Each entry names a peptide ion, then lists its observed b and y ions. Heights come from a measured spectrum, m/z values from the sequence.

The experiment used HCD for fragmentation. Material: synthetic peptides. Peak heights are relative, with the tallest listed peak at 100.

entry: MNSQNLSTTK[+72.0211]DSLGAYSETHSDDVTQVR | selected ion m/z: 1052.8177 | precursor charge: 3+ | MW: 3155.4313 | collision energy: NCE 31
• 175.119: 27 y1
• 246.091: 19 b2
• 274.187: 21 y2
• 333.123: 5 b3
• 402.246: 4 y3
• 460.228: 2 y8^2
• 461.181: 6 b4
• 503.294: 12 y4
• 528.757: 5 y9^2
• 575.224: 6 b5
• 579.281: 5 y10^2
• 602.362: 12 y5
• 687.318: 30 y12^2
• 688.308: 25 b6
• 717.389: 5 y6
• 768.850: 13 y13^2
• 775.340: 8 b7
• 804.368: 6 y14^2
• 810.880: 2 b15^2
• 832.879: 44 y15^2
• 889.421: 6 y16^2
• 932.937: 18 y17^2
• 977.436: 13 b9
• 990.451: 53 y18^2
• 1000.449: 5 b18^2
• 1056.507: 11 y9
• 1090.509: 13 y19^2
• 1141.033: 34 y20^2
• 1157.555: 3 y10
• 1177.552: 4 b10
• 1191.556: 9 y21^2
• 1235.072: 100 y22^2
• 1286.597: 10 y11
• 1291.615: 13 y23^2
• 1327.580: 1 b24^2
• 1348.636: 26 y24^2
• 1373.629: 7 y12
• 1379.611: 2 b12
• 1412.665: 1 y25^2
• 1456.181: 6 y26^2
• 1492.695: 3 b13
• 1513.203: 4 y27^2
• 1536.693: 6 y13
• 1607.730: 2 y14
• 1664.751: 1 y15

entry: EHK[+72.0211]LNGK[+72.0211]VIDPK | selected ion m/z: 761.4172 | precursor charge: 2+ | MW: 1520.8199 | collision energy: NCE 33
• 147.113: 14 y1
• 244.166: 100 y2
• 267.109: 25 b2
• 359.193: 5 y3
• 467.225: 28 b3
• 472.277: 5 y4
• 571.345: 5 y5
• 580.309: 5 b4
• 696.896: 3 y11^2
• 751.373: 3 b6
• 828.483: 4 y7
• 942.525: 11 y8
• 951.489: 9 b7
• 1050.558: 6 b8
• 1055.609: 10 y9
• 1255.726: 8 y10
• 1278.669: 12 b10

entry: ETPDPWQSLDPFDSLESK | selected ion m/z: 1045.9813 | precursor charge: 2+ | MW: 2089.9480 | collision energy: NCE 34
• 147.113: 10 y1
• 231.098: 6 b2
• 234.145: 22 y2
• 363.187: 10 y3
• 476.271: 8 y4
• 563.304: 28 y5
• 678.330: 15 y6
• 726.309: 2 b6
• 824.896: 3 y14^2
• 825.399: 11 y7
• 922.452: 100 y8
• 930.936: 3 y16^2
• 1037.479: 29 y9
• 1150.563: 11 y10
• 1237.595: 30 y11
• 1365.653: 10 y12
• 1551.733: 4 y13
• 1648.785: 5 y14

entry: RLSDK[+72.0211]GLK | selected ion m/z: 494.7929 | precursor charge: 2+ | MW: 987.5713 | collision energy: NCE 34
• 147.113: 61 y1
• 260.197: 13 y2
• 270.192: 1 b2
• 317.218: 13 y3
• 336.687: 7 b5^2
• 357.224: 4 b3
• 360.200: 3 y6^2
• 365.198: 14 b6^2
• 472.251: 89 b4
• 517.334: 54 y4
• 632.361: 2 y5
• 672.367: 14 b5
• 719.393: 4 y6
• 729.389: 100 b6
• 832.477: 7 y7
• 842.473: 53 b7

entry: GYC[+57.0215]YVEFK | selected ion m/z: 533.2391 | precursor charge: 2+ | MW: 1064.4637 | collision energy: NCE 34
• 147.113: 43 y1
• 221.092: 23 b2
• 294.181: 96 y2
• 381.123: 17 b3
• 423.197: 3 y6^2
• 423.224: 42 y3
• 522.292: 61 y4
• 685.356: 76 y5
• 845.386: 100 y6

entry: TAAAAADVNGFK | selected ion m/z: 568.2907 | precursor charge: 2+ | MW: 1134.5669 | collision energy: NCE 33
• 147.113: 53 y1
• 173.092: 23 b2
• 244.129: 13 b3
• 294.181: 86 y2
• 315.166: 100 b4
• 351.203: 3 y3
• 386.203: 2 b5
• 457.241: 3 b6
• 465.246: 5 y4
• 564.314: 6 y5
• 572.267: 2 b7
• 679.341: 3 y6
• 750.378: 10 y7
• 821.415: 14 y8
• 892.452: 9 y9
• 963.489: 14 y10

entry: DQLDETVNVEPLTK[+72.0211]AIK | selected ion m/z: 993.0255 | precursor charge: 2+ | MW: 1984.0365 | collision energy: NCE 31
• 147.113: 17 y1
• 244.093: 100 b2
• 260.197: 5 y2
• 331.234: 11 y3
• 357.177: 26 b3
• 472.204: 19 b4
• 486.292: 5 y8^2
• 531.350: 13 y4
• 601.246: 12 b5
• 632.398: 17 y5
• 642.382: 2 y11^2
• 702.294: 7 b6
• 801.362: 8 b7
• 842.535: 60 y7
• 915.405: 2 b8
• 971.577: 40 y8
• 1014.474: 4 b9
• 1070.646: 19 y9
• 1143.516: 1 b10
• 1184.688: 44 y10
• 1240.569: 1 b11
• 1283.757: 14 y11
• 1353.653: 1 b12
• 1384.805: 10 y12
• 1454.701: 1 b13
• 1513.847: 4 y13
• 1628.874: 5 y14
• 1741.958: 1 y15

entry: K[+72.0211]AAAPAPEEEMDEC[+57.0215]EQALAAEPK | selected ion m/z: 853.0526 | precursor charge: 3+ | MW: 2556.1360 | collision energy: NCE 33
• 147.113: 19 y1
• 187.108: 4 y3^2
• 244.166: 100 y2
• 258.145: 7 y5^2
• 272.160: 15 b2
• 343.198: 59 b3
• 373.208: 17 y3
• 414.235: 45 b4
• 444.245: 17 y4
• 511.287: 17 b5
• 515.282: 46 y5
• 582.325: 69 b6
• 628.366: 18 y6
• 699.404: 22 y7
• 808.420: 12 b8
• 827.462: 17 y8
• 937.463: 8 b9
• 956.505: 19 y9
• 1066.505: 18 b10
• 1197.546: 8 b11
• 1312.573: 7 b12
• 1441.615: 4 b13